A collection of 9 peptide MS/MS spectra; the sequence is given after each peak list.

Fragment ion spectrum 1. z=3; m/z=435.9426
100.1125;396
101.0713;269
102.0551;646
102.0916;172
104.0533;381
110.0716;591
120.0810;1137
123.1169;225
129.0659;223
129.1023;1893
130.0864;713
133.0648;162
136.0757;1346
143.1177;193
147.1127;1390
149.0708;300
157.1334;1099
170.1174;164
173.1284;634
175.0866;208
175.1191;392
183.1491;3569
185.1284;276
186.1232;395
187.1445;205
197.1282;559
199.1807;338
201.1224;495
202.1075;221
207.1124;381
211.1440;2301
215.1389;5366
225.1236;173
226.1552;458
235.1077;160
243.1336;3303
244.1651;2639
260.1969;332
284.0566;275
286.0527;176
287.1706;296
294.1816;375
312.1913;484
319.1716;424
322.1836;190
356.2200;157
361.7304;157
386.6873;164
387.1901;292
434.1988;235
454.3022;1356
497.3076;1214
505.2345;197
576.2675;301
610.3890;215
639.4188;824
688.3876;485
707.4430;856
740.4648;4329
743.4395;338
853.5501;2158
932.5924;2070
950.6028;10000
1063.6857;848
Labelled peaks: [(147.1127, "y1 +K"), (244.1651, "y2 +P"), (454.3022, "y4 +PL"), (639.4188, "y6 +GK"), (740.4648, "y7 +T"), (853.5501, "y8 +L"), (950.6028, "y9 +P"), (1063.6857, "y10 +I"), (243.1336, "b2 +IE"), (356.2200, "b3 +I"), (129.1023, "y1-H2O"), (130.0864, "y1-NH3"), (226.1552, "y2-H2O"), (361.7304, "y7-H2O²⁺"), (932.5924, "y9-H2O"), (225.1236, "b2-H2O"), (215.1389, "a2"), (183.1491, "int. IP-CO"), (186.1232, "int. GK"), (211.1440, "int. IP"), (287.1706, "int. TGK"), (294.1816, "int. PLT-H2O"), (312.1913, "int. PLT"), (497.3076, "int. PLTGK"), (102.0551, "imm. E")]
Possible identities:
1) IEIPLTGKPLPK | 0.99
Chemical formula: C62H108N14O16
Monoisotopic mass: 1304.8068 Da
Organism: Danio rerio
Order not shown by the fragments: I1-E2, G7-K8, P9-L10

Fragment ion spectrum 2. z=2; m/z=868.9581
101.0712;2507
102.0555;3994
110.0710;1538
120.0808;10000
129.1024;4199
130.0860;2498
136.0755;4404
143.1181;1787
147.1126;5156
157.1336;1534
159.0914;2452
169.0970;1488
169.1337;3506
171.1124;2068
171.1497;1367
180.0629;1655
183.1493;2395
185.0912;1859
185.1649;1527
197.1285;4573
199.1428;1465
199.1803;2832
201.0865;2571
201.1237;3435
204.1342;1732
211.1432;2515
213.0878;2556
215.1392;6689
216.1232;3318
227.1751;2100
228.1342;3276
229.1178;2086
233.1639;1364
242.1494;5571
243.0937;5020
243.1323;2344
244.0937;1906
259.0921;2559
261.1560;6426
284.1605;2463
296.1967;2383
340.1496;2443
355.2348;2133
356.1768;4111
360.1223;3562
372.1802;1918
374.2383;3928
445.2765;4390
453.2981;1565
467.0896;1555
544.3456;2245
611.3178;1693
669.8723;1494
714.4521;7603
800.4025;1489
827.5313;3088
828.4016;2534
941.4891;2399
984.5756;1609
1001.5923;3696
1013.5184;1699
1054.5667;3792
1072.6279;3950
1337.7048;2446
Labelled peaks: [(147.1126, "y1 +K"), (204.1342, "y2 +G"), (261.1560, "y3 +G"), (544.3456, "y6 +IVA"), (215.1392, "b2 +TL"), (129.1024, "y1-H2O"), (130.0860, "y1-NH3"), (197.1285, "b2-H2O"), (136.0755, "imm. Y")]
Possible identities:
1) TLPVYSTNDTTIVAGGK | 0.90
Chemical formula: C76H125N19O27
Monoisotopic mass: 1735.8992 Da
Organism: Danio rerio
Order not shown by the fragments: T1-L2, P3-T11, I12-A14

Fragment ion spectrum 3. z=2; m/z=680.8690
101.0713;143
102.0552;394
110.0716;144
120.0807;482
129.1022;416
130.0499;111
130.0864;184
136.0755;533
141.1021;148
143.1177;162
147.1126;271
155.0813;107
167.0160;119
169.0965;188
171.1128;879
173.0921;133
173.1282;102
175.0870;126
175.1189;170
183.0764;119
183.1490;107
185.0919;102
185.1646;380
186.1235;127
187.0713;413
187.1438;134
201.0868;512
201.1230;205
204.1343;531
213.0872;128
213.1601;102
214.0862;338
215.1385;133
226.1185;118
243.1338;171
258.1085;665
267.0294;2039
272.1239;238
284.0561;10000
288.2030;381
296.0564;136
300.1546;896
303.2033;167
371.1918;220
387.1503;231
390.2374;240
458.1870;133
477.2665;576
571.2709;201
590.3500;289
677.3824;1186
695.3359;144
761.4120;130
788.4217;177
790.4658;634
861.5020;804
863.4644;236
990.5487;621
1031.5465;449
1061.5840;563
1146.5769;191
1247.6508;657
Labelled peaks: [(147.1126, "y1 +K"), (204.1343, "y2 +G"), (303.2033, "y3 +V"), (390.2374, "y4 +S"), (477.2665, "y5 +S"), (590.3500, "y6 +I"), (677.3824, "y7 +S"), (790.4658, "y8 +I"), (861.5020, "y9 +A"), (990.5487, "y10 +E"), (1061.5840, "y11 +A"), (1247.6508, "y13 +GE"), (171.1128, "b2 +IG"), (300.1546, "b3 +E"), (371.1918, "b4 +A"), (571.2709, "b6 +EA"), (129.1022, "y1-H2O"), (130.0864, "y1-NH3"), (186.1235, "y2-H2O"), (143.1177, "a2"), (258.1085, "int. GEA"), (272.1239, "int. AEA"), (387.1503, "int. GEAE"), (102.0552, "imm. E")]
Possible identities:
1) IGEAEAISISSVGK | 0.99
Chemical formula: C58H101N15O22
Monoisotopic mass: 1359.7246 Da
Organism: Danio rerio
Order not shown by the fragments: none

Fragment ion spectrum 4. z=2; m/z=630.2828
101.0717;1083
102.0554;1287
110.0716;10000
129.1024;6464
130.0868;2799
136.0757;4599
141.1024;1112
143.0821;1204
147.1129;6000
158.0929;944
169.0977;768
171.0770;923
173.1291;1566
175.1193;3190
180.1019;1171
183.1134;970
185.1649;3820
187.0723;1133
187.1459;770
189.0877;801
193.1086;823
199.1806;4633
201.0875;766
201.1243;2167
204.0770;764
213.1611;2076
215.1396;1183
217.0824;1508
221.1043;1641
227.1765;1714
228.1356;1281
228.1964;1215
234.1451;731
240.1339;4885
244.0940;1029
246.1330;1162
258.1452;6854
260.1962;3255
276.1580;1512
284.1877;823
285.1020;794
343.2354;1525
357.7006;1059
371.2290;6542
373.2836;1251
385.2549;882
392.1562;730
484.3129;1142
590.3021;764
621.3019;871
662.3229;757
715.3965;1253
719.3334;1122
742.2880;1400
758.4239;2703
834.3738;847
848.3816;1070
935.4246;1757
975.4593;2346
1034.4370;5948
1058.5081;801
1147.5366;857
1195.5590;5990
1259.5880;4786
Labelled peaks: [(147.1129, "y1 +K"), (276.1580, "y2 +E"), (975.4593, "y8"), (285.1020, "b2 +HM(+15.99)"), (742.2880, "b6"), (129.1024, "y1-H2O"), (130.0868, "y1-NH3"), (258.1452, "y2-H2O"), (1058.5081, "y9-CH4SO"), (221.1043, "b2-CH4SO"), (102.0554, "imm. E"), (110.0716, "imm. H")]
Possible identities:
1) HM(+15.99)DLNDLEEK | 0.90
Chemical formula: C51H82N14O21S
Monoisotopic mass: 1258.5500 Da
Organism: Danio rerio
Order not shown by the fragments: H1-M2, D3-D6, L7-E8

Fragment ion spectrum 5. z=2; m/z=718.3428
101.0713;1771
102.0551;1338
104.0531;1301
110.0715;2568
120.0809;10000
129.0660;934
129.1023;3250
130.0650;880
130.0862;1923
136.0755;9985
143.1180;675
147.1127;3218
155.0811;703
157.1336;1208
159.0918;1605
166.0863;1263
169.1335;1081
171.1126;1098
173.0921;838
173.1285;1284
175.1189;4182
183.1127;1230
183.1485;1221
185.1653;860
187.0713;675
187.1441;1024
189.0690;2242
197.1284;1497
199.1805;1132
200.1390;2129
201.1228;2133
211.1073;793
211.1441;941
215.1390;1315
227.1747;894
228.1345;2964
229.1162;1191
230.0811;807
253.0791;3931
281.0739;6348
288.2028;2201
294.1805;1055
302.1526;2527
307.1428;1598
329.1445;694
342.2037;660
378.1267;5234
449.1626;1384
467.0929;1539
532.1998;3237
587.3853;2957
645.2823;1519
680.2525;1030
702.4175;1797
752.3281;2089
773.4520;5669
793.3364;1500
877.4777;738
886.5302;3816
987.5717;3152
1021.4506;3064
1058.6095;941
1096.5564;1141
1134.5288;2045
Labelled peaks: [(147.1127, "y1 +K"), (307.1428, "y2 +C(+57.02)"), (680.2525, "y5 +DEE"), (793.3364, "y6 +L"), (1021.4506, "y8 +DL"), (1134.5288, "y9 +L"), (189.0690, "b2 +MG"), (302.1526, "b3 +I"), (129.1023, "y1-H2O"), (130.0862, "y1-NH3"), (102.0551, "imm. E"), (104.0531, "imm. M")]
Possible identities:
1) MGILDLLDEEC(+57.02)K | 0.99
Chemical formula: C60H102N14O22S2
Monoisotopic mass: 1434.6735 Da
Organism: Danio rerio
Order not shown by the fragments: M1-G2, D5-L6, D8-E10

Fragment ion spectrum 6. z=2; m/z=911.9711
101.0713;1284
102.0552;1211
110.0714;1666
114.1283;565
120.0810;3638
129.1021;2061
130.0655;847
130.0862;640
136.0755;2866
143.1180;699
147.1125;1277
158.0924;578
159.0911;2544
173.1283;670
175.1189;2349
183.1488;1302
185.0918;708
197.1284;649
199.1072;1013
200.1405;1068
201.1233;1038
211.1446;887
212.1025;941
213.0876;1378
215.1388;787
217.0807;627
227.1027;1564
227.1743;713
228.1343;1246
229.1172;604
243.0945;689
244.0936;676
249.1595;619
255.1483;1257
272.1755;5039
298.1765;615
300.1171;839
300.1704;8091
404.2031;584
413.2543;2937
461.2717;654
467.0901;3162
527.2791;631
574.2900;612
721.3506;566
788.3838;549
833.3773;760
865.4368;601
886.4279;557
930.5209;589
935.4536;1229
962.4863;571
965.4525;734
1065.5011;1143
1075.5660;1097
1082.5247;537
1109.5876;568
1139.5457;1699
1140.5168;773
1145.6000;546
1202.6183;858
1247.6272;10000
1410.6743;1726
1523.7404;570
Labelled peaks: [(147.1125, "y1 +K"), (721.3506, "y6"), (962.4863, "y8 +LQ"), (1247.6272, "y11 +PST"), (300.1704, "b2 +WL"), (413.2543, "b3 +L"), (129.1021, "y1-H2O"), (130.0862, "y1-NH3"), (272.1755, "a2"), (185.0918, "int. PS"), (197.1284, "int. TL-H2O"), (201.1233, "int. LD-CO"), (215.1388, "int. TL"), (227.1743, "int. LL"), (229.1172, "int. LD"), (244.0936, "int. DQ"), (527.2791, "int. PSTLQ"), (101.0713, "imm. Q"), (136.0755, "imm. Y"), (159.0911, "imm. W")]
Possible identities:
1) WLLYPSTLQMLDQSK | 0.90
Chemical formula: C84H131N19O24S
Monoisotopic mass: 1821.9335 Da
Organism: Danio rerio
Order not shown by the fragments: W1-L2, P5-T7, L8-Q9, M10-S14

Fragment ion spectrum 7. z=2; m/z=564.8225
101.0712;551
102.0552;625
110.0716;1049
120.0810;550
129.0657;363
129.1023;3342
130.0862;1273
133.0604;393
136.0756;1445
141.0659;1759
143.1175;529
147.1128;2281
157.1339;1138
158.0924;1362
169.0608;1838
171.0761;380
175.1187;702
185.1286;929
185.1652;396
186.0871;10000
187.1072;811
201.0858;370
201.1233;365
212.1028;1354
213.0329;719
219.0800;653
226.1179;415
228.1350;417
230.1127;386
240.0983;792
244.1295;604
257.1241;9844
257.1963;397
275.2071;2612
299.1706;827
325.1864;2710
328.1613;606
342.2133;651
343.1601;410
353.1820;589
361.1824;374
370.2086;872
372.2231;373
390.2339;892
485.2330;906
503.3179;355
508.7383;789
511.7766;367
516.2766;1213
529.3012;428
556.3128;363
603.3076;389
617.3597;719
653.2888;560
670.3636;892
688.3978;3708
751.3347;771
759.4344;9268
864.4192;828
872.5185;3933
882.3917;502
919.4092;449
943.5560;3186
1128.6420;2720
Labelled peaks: [(147.1128, "y1 +K"), (275.2071, "y2 +K"), (390.2339, "y3 +D"), (503.3179, "y4 +L"), (617.3597, "y5 +N"), (688.3978, "y6 +A"), (759.4344, "y7 +A"), (872.5185, "y8 +L"), (943.5560, "y9 +A"), (529.3012, "y10²⁺ +N"), (186.0871, "b2 +AN"), (257.1241, "b3 +A"), (370.2086, "b4 +L"), (129.1023, "y1-H2O"), (130.0862, "y1-NH3"), (257.1963, "y2-H2O"), (372.2231, "y3-H2O"), (169.0608, "b2-NH3"), (240.0983, "b3-NH3"), (353.1820, "b4-NH3"), (158.0924, "a2"), (342.2133, "a4"), (556.3128, "precursor-NH3²⁺"), (1128.6420, "precursor"), (157.1339, "int. AL-CO"), (185.1286, "int. AL"), (228.1350, "int. NL"), (244.1295, "int. DK"), (299.1706, "int. NAL"), (343.1601, "int. NLD")]
Possible identities:
1) ANALAANLDKK | 0.99
Chemical formula: C48H85N15O16
Monoisotopic mass: 1127.6299 Da
Order not shown by the fragments: none

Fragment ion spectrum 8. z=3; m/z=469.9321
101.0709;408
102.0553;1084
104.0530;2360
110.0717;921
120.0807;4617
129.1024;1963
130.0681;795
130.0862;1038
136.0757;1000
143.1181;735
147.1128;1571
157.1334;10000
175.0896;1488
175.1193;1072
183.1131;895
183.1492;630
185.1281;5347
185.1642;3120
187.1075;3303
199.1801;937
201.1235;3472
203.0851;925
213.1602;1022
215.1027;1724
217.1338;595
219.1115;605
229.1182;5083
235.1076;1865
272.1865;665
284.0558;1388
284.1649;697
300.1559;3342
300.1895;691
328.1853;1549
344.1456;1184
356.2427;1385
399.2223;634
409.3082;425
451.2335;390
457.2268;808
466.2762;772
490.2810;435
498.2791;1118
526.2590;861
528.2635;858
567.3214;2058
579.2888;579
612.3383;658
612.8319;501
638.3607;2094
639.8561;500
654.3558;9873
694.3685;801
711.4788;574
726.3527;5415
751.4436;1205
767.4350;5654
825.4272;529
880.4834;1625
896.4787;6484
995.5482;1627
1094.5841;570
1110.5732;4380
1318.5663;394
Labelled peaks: [(147.1128, "y1 +K"), (466.2762, "y3 +YR"), (567.3214, "y4 +T"), (284.1649, "y4²⁺"), (654.3558, "y5 +S"), (767.4350, "y6 +I"), (896.4787, "y7 +E"), (995.5482, "y8 +V"), (498.2791, "y8²⁺"), (1110.5732, "y9 +D"), (612.3383, "y10²⁺ +L"), (185.1281, "b2 +LA"), (129.1024, "y1-H2O"), (130.0862, "y1-NH3"), (157.1334, "a2"), (183.1131, "int. IS-H2O"), (187.1075, "int. DV-CO"), (201.1235, "int. IS"), (215.1027, "int. DV"), (229.1182, "int. LD"), (300.1559, "int. ALD"), (328.1853, "int. LDV"), (344.1456, "int. DVE"), (399.2223, "int. ALDV"), (457.2268, "int. LDVE"), (102.0553, "imm. E"), (136.0757, "imm. Y")]
Possible identities:
1) LALDVEISTYRK | 0.99
Chemical formula: C63H106N16O20
Monoisotopic mass: 1406.7769 Da
Order not shown by the fragments: L1-A2, Y10-R11

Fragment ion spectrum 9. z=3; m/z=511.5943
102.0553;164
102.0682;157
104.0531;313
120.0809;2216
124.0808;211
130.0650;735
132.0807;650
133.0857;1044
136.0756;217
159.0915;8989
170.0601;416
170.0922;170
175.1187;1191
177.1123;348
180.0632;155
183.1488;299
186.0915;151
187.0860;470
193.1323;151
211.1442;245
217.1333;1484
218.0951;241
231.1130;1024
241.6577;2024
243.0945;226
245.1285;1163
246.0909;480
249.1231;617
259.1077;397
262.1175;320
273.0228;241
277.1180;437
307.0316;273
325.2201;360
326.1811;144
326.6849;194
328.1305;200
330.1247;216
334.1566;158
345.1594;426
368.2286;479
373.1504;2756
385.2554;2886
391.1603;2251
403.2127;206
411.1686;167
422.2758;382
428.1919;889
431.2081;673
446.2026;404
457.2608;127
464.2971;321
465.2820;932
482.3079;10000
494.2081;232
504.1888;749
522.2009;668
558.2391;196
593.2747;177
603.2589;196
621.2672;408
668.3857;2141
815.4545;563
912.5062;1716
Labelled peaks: [(175.1187, "y1 +R"), (385.2554, "y3 +PI"), (193.1323, "y3²⁺"), (482.3079, "y4 +P"), (241.6577, "y4²⁺"), (668.3857, "y5 +W"), (815.4545, "y6 +F"), (912.5062, "y7 +P"), (277.1180, "b2 +EF"), (391.1603, "b3 +N"), (522.2009, "b4 +M"), (621.2672, "b5 +V"), (368.2286, "y3-NH3"), (464.2971, "y4-H2O"), (465.2820, "y4-NH3"), (326.1811, "y5-NH3²⁺"), (259.1077, "b2-H2O"), (373.1504, "b3-H2O"), (504.1888, "b4-H2O"), (603.2589, "b5-H2O"), (102.0553, "a1"), (249.1231, "a2"), (494.2081, "a4"), (593.2747, "a5"), (183.1488, "int. PI-CO"), (211.1442, "int. PI"), (217.1333, "int. PF-CO"), (218.0951, "int. NM-CO"), (245.1285, "int. PF"), (246.0909, "int. NM"), (262.1175, "int. FN"), (334.1566, "int. FW"), (345.1594, "int. NMV"), (431.2081, "int. PFW"), (104.0531, "imm. M"), (120.0809, "imm. F"), (159.0915, "imm. W")]
Possible identities:
1) EFNMVPFWPPIR | 0.99
Chemical formula: C75H105N17O16S
Monoisotopic mass: 1531.7646 Da
Organism: Danio rerio
Order not shown by the fragments: E1-F2, P10-I11

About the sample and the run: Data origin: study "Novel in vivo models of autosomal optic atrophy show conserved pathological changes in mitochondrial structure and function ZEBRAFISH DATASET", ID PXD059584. Sample from Danio rerio. 25 larval heads lysed in LYSE buffer with beads and sonication; iST kit (PreOmics) digestion; C18 nano-LC (Ultimate 3000 RSLCnano) on Q Exactive, HCD; MaxQuant label-free quantification. Proteolytic enzyme: trypsin. Acquired on Q Exactive. Charge deconvolution was applied to those fragments whose charge was readable.